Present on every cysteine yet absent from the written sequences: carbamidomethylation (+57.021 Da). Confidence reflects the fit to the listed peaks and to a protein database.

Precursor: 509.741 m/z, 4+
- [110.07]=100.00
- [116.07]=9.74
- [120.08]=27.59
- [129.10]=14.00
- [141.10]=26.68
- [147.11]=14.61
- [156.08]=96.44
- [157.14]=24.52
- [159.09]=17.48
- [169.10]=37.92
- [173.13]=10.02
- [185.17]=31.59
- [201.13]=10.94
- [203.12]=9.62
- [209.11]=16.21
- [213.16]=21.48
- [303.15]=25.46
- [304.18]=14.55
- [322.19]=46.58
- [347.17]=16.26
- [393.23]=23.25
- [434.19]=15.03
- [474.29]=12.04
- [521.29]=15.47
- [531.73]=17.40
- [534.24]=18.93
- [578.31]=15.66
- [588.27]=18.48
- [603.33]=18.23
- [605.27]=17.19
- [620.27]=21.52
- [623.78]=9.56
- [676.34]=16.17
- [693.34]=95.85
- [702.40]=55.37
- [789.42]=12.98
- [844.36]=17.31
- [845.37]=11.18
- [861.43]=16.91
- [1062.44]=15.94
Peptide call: ALHAQGDPALSMSHWMFH - 99%
Modifications: none
Molecular formula: C91H130N26O24S2
Matched intensity: 74%
Taxon: Homo sapiens
Neutral mass: 2034.935 Da
Residues the ladder does not order: A1-H3, S11-M12, S13-H14
Interpreted peaks:
- 110.07: imm. H
- 120.08: imm. F
- 141.10: PA-CO internal
- 156.08: y(1)
- 157.14: a(2)
- 159.09: imm. W
- 169.10: PA internal
- 173.13: LS-CO internal
- 201.13: LS internal
- 209.11: HA internal
- 303.15: y(2)
- 304.18: b(3)-H2O
- 322.19: b(3)
- 347.17: b(7)(2+)
- 393.23: b(4)
- 434.19: y(3)
- 521.29: b(5)
- 531.73: y(8)(2+)
- 578.31: b(6)
- 588.27: y(9)(2+)
- 620.27: y(4)
- 623.78: y(10)(2+)
- 693.34: b(7)
- 844.36: y(6)
- 861.43: b(9)
- 1062.44: y(8)

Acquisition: Organism of origin: Homo sapiens. Peptide fragmentation: HCD.